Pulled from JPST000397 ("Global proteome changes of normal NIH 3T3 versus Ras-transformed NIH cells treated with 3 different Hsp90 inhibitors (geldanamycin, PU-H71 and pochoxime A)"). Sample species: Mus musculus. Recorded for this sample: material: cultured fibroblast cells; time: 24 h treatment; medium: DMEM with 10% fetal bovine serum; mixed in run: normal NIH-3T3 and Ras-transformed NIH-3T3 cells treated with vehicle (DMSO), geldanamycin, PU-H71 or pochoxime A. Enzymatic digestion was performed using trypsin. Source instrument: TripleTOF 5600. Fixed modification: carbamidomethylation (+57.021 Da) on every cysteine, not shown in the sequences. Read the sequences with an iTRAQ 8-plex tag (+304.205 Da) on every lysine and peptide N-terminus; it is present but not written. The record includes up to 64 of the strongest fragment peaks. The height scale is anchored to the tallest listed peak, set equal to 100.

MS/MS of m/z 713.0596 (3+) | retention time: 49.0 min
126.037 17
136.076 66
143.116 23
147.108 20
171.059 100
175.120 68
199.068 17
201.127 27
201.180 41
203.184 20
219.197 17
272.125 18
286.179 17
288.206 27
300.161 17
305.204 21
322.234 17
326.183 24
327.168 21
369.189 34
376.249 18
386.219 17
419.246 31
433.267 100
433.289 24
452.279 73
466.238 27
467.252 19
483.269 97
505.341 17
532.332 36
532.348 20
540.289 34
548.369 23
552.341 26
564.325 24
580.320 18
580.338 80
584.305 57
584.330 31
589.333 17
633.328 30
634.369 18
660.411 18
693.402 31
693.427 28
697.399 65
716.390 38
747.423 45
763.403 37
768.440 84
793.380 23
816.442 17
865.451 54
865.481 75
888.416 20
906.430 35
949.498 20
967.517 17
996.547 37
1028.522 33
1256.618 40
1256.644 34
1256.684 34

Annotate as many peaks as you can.
483.27 y4; 768.44 y7; 580.34 b2; 865.48 b5; 452.28 b1; 175.12 y1; 136.08 Y immonium; 697.40 y6; 584.31 y5; 996.55 y9; 369.19 y3-NH3; 1256.64 b8; 1028.52 b6; 693.43 b3; 466.24 y4-NH3; 552.34 a2; 386.22 y3

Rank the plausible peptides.
#1 FQIGDYLDIAITPPNR (confidence 99%)